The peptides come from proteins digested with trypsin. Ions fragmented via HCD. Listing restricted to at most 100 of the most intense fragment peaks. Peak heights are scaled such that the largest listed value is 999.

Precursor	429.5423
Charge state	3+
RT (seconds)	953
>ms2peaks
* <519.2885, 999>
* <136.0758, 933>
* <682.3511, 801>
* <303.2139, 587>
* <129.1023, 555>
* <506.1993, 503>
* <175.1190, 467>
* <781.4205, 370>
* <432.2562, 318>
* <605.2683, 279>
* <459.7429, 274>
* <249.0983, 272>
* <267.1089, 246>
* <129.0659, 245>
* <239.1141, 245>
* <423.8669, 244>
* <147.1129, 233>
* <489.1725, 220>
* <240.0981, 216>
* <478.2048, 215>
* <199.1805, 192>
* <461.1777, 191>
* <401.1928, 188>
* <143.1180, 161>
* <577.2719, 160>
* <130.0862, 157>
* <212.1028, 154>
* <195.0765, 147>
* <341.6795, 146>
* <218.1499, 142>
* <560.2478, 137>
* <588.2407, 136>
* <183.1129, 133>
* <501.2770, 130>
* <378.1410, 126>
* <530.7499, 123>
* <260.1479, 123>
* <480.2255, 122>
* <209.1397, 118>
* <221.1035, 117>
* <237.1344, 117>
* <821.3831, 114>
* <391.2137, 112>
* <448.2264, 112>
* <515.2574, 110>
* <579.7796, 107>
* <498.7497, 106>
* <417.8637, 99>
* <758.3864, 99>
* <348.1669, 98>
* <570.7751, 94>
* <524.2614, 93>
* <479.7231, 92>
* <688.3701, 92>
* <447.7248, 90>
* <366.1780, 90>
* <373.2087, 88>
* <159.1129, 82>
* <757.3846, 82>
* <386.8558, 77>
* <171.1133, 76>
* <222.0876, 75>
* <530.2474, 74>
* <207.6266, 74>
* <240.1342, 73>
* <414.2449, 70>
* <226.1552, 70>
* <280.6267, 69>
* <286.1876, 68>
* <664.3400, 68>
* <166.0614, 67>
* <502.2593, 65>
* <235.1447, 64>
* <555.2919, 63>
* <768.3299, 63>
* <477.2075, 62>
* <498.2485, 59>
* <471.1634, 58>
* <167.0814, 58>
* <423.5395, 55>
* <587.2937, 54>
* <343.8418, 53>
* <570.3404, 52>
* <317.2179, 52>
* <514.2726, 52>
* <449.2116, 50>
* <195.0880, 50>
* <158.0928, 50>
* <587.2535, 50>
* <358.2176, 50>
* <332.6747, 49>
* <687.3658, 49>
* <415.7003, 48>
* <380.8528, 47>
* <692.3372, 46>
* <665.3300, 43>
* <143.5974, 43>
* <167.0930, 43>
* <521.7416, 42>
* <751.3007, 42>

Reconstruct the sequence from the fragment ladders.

Converting the precursor at m/z 429.5423 (3+) to neutral mass gives 1285.605 Da.

y series | from C-terminus | start H2O + H+ (19.018):
y1 175.1190: +156.1012 = R
y2 303.2139: +128.0949 = K
y3 432.2562: +129.0423 = E
y4 519.2885: +87.0323 = S
y5 682.3511: +163.0626 = Y
y6 781.4205: +99.0694 = V
Delta mass, final y ion to intact peptide (MH+): 505.19 = a gap (residues unknown)

The b ions, taken from the N-terminus, build up from a proton (1.007):
b 240.0981: +239.0908 = a gap (residues unknown)
b 506.1993: +266.1012 = perhaps E + H (order unknown)
b 605.2683: +99.0690 = V
b 768.3299: +163.0616 = Y

Sequence with mass gaps: <239.0908><266.1012>VYSEKR.

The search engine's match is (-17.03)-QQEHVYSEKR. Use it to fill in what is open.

The gap of 239.0908 is (-17.03)-QQ, calculated 239.091.
The gap of 266.1012 is EH, calculated 266.102.
Peptide mass: 1285.605 Da (calculated).

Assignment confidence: very strong, 99%
What each peak is:
mz,ion
175.1190,y1
303.2139,y2
432.2562,y3
519.2885,y4
260.1479,y4++
682.3511,y5
341.6795,y5++
781.4205,y6
391.2137,y6++
459.7429,y7++
524.2614,y8++
240.0981,b2
506.1993,b4
605.2683,b5
768.3299,b6
158.0928,y1-NH3
286.1876,y2-NH3
143.5974,y2-NH3++
414.2449,y3-H2O
207.6266,y3-H2O++
501.2770,y4-H2O
502.2593,y4-NH3
664.3400,y5-H2O
665.3300,y5-NH3
332.6747,y5-H2O++
515.2574,y8-H2O++
579.7796,y9-NH3++
222.0876,b2-H2O
489.1725,b4-NH3
587.2535,b5-H2O
588.2407,b5-NH3
751.3007,b6-NH3
212.1028,a2
478.2048,a4
577.2719,a5
423.5395,p-H2O+++
423.8669,p-NH3+++
209.1397,int(HV-CO)
237.1344,int(HV)
239.1141,int(EH-CO)
249.0983,int(EH-H2O)
267.1089,int(EH)
348.1669,int(EHV-H2O)
366.1780,int(EHV)
136.0758,imm(Y)